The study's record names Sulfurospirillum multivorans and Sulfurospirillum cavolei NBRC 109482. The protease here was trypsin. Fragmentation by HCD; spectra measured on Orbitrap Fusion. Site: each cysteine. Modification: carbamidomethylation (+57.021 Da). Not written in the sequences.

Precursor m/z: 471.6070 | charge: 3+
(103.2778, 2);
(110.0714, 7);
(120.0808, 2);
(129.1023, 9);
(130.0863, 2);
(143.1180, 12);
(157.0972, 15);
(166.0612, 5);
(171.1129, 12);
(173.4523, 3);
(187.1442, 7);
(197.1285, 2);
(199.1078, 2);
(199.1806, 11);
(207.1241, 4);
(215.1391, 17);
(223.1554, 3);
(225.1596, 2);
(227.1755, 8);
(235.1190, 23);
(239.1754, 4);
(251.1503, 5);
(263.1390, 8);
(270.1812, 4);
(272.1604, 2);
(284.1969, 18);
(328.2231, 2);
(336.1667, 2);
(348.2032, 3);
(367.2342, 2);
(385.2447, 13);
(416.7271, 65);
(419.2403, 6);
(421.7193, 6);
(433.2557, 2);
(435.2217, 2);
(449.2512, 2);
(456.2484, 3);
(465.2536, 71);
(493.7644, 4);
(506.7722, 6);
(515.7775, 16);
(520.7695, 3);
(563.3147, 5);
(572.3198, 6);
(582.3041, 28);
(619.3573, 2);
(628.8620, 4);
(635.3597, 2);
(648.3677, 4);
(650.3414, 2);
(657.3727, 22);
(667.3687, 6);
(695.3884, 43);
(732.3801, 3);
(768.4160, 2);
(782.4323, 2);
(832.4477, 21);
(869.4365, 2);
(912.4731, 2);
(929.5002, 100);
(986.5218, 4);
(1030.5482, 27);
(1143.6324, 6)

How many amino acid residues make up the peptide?
12 amino acid residues.

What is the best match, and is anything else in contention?
VGLITPHLYRPF
Chance of being right: 0.99

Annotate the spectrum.
263.1390 [y2] | 419.2403 [y3] | 582.3041 [y4] | 695.3884 [y5] | 832.4477 [y6] | 416.7271 [y6++] | 929.5002 [y7] | 465.2536 [y7++] | 1030.5482 [y8] | 515.7775 [y8++] | 1143.6324 [y9] | 572.3198 [y9++] | 628.8620 [y10++] | 657.3727 [y11++] | 157.0972 [b2] | 270.1812 [b3] | 912.4731 [y7-NH3] | 506.7722 [y8-H2O++] | 563.3147 [y9-H2O++] | 648.3677 [y11-H2O++] | 129.1023 [a2] | 143.1180 [GL-CO internal] | 171.1129 [GL internal] | 187.1442 [IT-CO internal] | 197.1285 [IT-H2O internal] | 199.1078 [TP internal] | 199.1806 [LI-CO internal] | 207.1241 [PH-CO internal] | 215.1391 [IT internal] | 223.1554 [HL-CO internal] | 227.1755 [LI internal] | 235.1190 [PH internal] | 251.1503 [HL internal] | 284.1969 [GLI internal] | 328.2231 [LIT internal] | 336.1667 [TPH internal] | 348.2032 [PHL internal] | 385.2447 [GLIT internal] | 433.2557 [LYR internal] | 449.2512 [ITPH internal] | 667.3687 [PHLYR internal] | 110.0714 [Imm-H] | 120.0808 [Imm-F]

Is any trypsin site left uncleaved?
No missed sites.

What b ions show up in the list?
b2 and b3.

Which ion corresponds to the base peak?
Identity of m/z 929.5002: y7 - the last 7 residues (PHLYRPF), charge 1+.

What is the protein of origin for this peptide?
Pyruvate:ferredoxin (Flavodoxin) oxidoreductase (nifJ, A0A2D3W8V3, Sulfurospirillum cavolei), residues 297 to 308 (not unique: other genes encoding it, 1).